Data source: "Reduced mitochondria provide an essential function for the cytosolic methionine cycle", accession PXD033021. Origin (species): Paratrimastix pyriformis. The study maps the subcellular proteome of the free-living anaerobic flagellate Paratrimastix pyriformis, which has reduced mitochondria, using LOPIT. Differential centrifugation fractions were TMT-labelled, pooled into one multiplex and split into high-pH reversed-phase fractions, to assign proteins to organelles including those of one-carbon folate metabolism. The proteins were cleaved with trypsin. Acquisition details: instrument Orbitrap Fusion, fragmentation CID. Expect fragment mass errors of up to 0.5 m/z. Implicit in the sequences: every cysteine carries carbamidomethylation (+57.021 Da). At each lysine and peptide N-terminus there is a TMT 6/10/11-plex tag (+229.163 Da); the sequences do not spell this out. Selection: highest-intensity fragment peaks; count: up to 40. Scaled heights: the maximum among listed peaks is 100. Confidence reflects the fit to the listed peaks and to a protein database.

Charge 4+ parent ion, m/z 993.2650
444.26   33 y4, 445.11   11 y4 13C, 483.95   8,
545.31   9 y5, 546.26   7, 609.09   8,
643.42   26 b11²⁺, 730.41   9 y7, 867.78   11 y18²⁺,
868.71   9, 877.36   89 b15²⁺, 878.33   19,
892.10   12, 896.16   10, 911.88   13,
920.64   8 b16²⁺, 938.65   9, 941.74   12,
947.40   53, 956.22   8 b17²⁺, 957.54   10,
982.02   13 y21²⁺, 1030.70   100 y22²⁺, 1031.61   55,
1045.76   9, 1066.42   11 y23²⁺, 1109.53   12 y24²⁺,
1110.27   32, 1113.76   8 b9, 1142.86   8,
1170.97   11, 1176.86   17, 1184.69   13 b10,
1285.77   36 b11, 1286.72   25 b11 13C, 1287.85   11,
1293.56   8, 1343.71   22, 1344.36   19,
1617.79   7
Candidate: GEGPLTTVEATPEQLSAPGGDGGASFVTVTLANATPATR [0.90]
Chemical formula: C168[13C]4H278N45[15N]O61
Precursor error: +3.5 ppm
Cleavages seen: 11 of 38
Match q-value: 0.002
Order taken from the database: G1-E9, P12-L15, G19-D21, G22-A32, N33-A34, P36-R39